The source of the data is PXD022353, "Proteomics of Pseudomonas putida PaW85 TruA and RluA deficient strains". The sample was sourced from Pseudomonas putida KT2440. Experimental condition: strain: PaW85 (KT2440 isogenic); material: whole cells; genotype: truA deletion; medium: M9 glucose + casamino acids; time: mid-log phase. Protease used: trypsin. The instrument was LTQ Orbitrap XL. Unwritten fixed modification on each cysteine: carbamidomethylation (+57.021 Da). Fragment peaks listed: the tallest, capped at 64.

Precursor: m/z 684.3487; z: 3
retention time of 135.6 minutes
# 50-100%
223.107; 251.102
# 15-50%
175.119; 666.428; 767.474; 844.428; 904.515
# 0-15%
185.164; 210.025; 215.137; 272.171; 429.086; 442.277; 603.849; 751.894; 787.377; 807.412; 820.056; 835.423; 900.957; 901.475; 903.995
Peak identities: y(1) at 175.119, a(2) at 223.107, b(2) at 251.102, y(6) at 666.428, y(13)++ at 751.894, y(7) at 767.474, y(14)-NH3++ at 807.412, y(15)-H2O++ at 835.423, y(15)++ at 844.428
Candidate peptides:
* SYIGQGYYNTHTPAPILR | 0.90
PTMs: none; Molecular formula: C94H139N25O27; Calculated mass: 2050.0272 Da; Precursor mass error: -1.4 ppm; Matched intensity: 78%; Cleavages seen: 6 of 17; Species: Pseudomonas putida; Measured neutral mass: 2050.024 Da